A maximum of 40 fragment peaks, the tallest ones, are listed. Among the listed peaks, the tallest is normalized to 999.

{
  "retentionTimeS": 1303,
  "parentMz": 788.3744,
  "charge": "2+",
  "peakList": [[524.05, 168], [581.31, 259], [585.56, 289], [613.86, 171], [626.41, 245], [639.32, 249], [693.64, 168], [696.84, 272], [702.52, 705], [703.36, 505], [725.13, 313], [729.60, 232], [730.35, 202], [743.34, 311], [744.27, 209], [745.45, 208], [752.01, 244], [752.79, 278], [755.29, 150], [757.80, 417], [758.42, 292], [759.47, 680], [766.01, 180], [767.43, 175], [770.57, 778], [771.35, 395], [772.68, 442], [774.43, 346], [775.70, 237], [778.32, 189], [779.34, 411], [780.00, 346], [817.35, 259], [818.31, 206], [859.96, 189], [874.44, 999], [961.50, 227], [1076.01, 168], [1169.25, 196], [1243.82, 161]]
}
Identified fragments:
702.52,y7
817.35,y8
759.47,b6
874.44,b7
961.50,b8
626.41,b5-H2O
779.34,precursor-H2O 2+
Suggested sequence: TWAREDDSPQGSVK (prob. 90%)
Mods: none; Formula: C66H102N20O25; Mass error: +1.1 ppm; Intensity explained: 28%; Backbone bonds with an ion: 3 of 13; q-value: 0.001; Protein's organism: Escherichia coli; Observed mass: 1574.734 Da

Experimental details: Species listed for the study: Escherichia coli and Salmonella enterica subsp. enterica serovar Typhimurium. Protease: trypsin. Fragment tolerance: 0.5 m/z.